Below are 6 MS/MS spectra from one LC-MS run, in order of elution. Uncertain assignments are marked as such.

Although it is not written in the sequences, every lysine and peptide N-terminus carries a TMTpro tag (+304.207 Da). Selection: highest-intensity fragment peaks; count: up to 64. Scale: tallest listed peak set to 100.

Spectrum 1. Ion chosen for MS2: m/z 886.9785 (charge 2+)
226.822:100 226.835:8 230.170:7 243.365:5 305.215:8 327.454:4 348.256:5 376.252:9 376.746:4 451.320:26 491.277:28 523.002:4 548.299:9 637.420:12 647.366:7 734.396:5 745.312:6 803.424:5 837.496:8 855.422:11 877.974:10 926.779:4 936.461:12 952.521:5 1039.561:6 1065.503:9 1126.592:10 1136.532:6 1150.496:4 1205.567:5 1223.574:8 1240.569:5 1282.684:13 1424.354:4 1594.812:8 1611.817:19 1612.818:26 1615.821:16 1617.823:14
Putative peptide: no peptide assigned

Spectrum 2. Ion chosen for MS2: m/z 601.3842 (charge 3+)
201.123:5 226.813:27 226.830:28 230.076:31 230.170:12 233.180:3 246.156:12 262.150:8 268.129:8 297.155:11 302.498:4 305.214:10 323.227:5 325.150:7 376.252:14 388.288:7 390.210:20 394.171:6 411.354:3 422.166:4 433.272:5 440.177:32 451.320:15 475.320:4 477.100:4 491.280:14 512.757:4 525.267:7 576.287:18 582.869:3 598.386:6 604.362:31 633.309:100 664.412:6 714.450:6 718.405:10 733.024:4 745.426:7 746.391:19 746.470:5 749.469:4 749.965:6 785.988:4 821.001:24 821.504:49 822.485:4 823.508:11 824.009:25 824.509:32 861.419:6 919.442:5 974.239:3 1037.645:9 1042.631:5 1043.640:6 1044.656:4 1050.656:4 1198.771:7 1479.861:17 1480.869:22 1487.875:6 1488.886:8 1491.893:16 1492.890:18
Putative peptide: AVEPAKFK (moderate)
Assignments: 305.214 whole tag, 376.252 b1+, 451.320 y1+, 475.320 b2+, 598.386 y2+, 604.362 b3+, 664.412 y6++, 1198.771 y5+

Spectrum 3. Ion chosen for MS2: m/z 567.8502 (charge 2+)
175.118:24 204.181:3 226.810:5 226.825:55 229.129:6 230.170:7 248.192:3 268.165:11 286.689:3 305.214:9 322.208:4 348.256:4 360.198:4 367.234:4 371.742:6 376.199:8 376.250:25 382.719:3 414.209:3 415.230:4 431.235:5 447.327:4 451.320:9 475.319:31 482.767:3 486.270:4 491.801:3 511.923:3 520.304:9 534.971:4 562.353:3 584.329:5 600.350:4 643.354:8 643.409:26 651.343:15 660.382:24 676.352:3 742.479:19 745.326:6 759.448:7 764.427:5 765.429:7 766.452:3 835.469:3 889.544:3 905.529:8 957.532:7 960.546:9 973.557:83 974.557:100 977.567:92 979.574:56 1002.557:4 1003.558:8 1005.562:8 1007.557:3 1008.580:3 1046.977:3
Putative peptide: AVPAVFAR (strong)
Assignments: 175.118 y1+, 229.129 y2-NH3+, 268.165 int. VPA, 305.214 whole tag, 348.256 a1+, 367.234 int. VPAV, 376.199 y3-NH3+, 376.250 b1+, 415.230 int. PAVF, 447.327 a2+, 475.319 b2+, 486.270 int. PAVFA, 643.354 y6-NH3+, 643.409 b4+, 660.382 y6+, 742.479 b5+, 759.448 y7+, 889.544 b6+

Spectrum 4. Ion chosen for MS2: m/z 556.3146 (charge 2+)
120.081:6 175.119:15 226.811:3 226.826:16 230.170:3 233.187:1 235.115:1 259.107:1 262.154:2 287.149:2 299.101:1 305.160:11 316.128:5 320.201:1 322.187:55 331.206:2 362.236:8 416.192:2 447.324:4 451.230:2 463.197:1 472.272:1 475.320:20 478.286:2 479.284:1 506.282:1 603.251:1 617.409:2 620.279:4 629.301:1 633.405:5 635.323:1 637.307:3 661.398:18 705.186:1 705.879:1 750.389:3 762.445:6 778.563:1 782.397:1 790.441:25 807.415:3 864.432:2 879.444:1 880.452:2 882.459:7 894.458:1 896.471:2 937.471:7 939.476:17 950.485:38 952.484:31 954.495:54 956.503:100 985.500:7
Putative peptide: no reliable match

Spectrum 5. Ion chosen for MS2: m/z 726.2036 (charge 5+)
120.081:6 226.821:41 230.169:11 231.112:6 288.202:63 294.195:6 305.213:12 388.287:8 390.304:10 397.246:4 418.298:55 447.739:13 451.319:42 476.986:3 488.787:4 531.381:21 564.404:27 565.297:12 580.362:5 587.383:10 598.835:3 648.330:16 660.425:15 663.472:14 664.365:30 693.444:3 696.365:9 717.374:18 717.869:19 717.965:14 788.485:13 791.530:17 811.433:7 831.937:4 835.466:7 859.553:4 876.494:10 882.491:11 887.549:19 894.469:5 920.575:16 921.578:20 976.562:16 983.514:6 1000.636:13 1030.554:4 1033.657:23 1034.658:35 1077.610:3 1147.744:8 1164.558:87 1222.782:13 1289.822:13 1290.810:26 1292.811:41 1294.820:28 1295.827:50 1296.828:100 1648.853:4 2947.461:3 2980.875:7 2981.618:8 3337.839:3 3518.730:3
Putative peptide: no confident match
Some peaks fit a peptide that may have been co-isolated: IIEQVLK (2+, m/z 725.98): 451.319 y1+, 531.381 b2+, 564.404 y2+, 660.425 b3+, 663.472 y3+, 788.485 b4+, 791.530 y4+, 887.549 b5+, 920.575 y5+, 1000.636 b6+, 1033.657 y6+

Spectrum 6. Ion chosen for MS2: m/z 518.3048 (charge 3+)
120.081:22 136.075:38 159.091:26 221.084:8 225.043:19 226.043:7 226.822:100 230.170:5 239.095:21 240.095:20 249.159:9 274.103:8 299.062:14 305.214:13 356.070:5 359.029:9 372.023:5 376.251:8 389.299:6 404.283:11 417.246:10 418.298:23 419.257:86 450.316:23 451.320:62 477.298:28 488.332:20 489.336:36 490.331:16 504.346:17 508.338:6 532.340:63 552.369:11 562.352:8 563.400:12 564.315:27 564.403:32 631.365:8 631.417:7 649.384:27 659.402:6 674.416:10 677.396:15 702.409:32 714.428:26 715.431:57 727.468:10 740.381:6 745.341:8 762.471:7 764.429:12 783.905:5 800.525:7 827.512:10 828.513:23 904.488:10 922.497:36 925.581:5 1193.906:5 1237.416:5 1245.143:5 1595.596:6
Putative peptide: NIVGTSLFLER (strong)
Assignments: 120.081 imm(F), 305.214 whole tag, 417.246 y3+, 419.257 b1+, 504.346 a2+, 532.340 b2+, 564.315 y4+, 631.417 b3+, 677.396 y5+, 764.429 y6+, 904.488 y8-H2O+, 922.497 y8+

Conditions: Species sampled: Bdellovibrio bacteriovorus HD100. Sample conditions: strain: HD100 and K-12 MG1655; material: cell pellet; genotype: wild type; medium: Ca/HEPES buffer. Proteolysis was carried out with trypsin. Acquired on Orbitrap Fusion Lumos.